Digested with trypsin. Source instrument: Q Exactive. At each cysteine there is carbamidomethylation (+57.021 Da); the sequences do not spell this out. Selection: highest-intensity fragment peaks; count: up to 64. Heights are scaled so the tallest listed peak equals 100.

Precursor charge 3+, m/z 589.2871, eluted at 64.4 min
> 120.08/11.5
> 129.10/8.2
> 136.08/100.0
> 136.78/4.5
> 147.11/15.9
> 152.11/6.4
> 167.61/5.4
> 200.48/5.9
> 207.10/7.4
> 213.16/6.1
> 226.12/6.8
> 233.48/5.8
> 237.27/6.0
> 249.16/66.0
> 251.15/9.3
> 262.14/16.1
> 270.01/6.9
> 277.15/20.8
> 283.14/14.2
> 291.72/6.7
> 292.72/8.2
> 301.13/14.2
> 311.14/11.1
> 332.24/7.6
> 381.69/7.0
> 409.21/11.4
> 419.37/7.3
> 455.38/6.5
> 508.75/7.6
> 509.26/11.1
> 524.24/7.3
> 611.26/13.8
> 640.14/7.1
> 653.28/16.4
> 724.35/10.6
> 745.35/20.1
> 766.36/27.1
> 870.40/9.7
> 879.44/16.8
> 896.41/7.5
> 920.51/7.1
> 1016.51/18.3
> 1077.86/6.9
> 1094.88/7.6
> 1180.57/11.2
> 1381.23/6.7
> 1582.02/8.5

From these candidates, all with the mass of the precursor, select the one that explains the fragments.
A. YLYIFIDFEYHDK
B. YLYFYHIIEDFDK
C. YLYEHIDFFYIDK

It's B: YLYFYHIIEDFDK. Matched ions (b and y): 4 for A, 11 for B and 4 for C.

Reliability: very strong
What each peak is: 147.11 is y1+; 262.14 is y2+; 409.21 is y3+; 524.24 is y4+; 653.28 is y5+; 766.36 is y6+; 879.44 is y7+; 1016.51 is y8+; 508.75 is y8++; 745.35 is y11++; 277.15 is b2+; 129.10 is y1-H2O+; 249.16 is a2+; 251.15 is internal HI; 283.14 is internal YF-CO; 301.13 is internal YH; 311.14 is internal YF; 611.26 is internal YFYH; 120.08 is Imm-F; 136.08 is Imm-Y